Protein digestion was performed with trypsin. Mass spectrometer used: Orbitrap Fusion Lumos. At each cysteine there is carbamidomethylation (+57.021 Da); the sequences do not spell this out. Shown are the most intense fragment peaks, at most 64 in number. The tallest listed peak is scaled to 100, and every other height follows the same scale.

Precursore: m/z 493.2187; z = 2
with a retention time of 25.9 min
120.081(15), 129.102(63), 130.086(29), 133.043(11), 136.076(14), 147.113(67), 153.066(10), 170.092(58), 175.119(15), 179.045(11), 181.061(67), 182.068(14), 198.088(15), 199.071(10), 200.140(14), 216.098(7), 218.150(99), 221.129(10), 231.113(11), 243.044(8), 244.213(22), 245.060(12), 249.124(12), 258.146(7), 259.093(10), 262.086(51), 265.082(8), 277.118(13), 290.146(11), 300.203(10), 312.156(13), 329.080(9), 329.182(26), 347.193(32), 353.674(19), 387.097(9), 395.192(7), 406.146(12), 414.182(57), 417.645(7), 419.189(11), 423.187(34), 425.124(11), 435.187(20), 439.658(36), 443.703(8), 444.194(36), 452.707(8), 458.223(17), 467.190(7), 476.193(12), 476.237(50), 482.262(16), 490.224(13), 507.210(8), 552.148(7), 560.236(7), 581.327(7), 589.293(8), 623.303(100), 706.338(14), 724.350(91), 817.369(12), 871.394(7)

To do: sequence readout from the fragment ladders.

The precursor has m/z 493.2187 and charge 2+, which gives a neutral mass of 984.423 Da.

y series, reading in from the C-terminus, initial value water plus a proton (19.018):
y1 147.113: +128.095 = K
y2 218.150: +71.037 = A
y3 347.193: +129.043 = E
y4 476.237: +129.044 = E
y5 623.303: +147.066 = F
y6 724.350: +101.047 = T
y7 871.394: +147.044 = M(+15.99)
From the last y ion up to MH+: 114.04 = N

Peptide match NM[Oxidation]TFEEAK; calc. mass 984.422 Da.

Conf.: 99%
Assigned peaks:
m/z 120.081: imm(F)
m/z 129.102: y(1)-H2O
m/z 130.086: y(1)-NH3
m/z 147.113: y(1)
m/z 198.088: b(2)-CH4SO
m/z 200.140: y(2)-H2O
m/z 218.150: y(2)
m/z 221.129: internal TF-CO
m/z 231.113: internal TF-H2O
m/z 245.060: b(2)-NH3
m/z 249.124: internal TF
m/z 259.093: internal EE
m/z 262.086: b(2)
m/z 277.118: internal FE
m/z 312.156: y(5)++
m/z 329.182: y(3)-H2O
m/z 347.193: y(3)
m/z 353.674: y(6)-H2O++
m/z 458.223: y(4)-H2O
m/z 476.237: y(4)
m/z 507.210: internal TFEE
m/z 623.303: y(5)
m/z 706.338: y(6)-H2O
m/z 724.350: y(6)
m/z 871.394: y(7)